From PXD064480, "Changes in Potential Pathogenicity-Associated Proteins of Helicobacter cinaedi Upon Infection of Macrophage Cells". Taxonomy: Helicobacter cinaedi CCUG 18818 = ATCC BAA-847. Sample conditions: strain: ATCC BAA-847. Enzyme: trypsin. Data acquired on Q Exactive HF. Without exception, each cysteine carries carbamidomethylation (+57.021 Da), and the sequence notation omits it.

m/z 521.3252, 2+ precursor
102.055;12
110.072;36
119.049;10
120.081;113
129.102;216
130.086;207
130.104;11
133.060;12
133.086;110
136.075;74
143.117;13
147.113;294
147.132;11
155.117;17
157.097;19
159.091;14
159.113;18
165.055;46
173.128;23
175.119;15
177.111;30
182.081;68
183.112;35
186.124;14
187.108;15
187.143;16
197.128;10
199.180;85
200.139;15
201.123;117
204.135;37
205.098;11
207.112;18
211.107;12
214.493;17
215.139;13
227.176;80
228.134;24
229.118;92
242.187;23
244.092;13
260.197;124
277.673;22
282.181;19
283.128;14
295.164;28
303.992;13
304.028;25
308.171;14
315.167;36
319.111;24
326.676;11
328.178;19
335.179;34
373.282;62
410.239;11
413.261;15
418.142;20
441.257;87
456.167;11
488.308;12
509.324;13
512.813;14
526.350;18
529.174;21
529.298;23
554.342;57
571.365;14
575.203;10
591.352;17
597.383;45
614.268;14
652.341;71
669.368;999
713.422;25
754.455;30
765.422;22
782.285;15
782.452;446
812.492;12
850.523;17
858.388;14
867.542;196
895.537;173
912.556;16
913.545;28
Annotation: {"147.11": "y1 +K", "260.20": "y2 +L", "373.28": "y3 +L", "488.31": "y4 +D", "441.26": "b4", "554.34": "b5 +L", "277.67": "b5^2+", "669.37": "b6 +D", "782.45": "b7 +L", "895.54": "b8 +L", "129.10": "y1-H2O", "130.09": "y1-NH3", "242.19": "y2-H2O", "652.34": "b6-NH3", "326.68": "b6-NH3^2+", "765.42": "b7-NH3", "413.26": "a4", "526.35": "a5", "754.46": "a7", "867.54": "a8", "512.81": "p-NH3^2+", "199.18": "int(LL-CO)", "200.14": "int(NL-CO)", "201.12": "int(LD-CO)", "227.18": "int(LL)", "228.13": "int(NL)", "229.12": "int(LD)", "130.10": "y1-H2O iso1"}
Candidate sequences:
  RGNLLDLLK 0.99
Modified residues: none | Intensity explained: 71% | Bond coverage: 5 of 8 | Source protein: Uridylate kinase (pyrH, A0AAI8QGE7) | Protein's organism: Helicobacter cinaedi | Neutral mass: 1040.636 Da | Order not fixed by the main ion series: R1-L4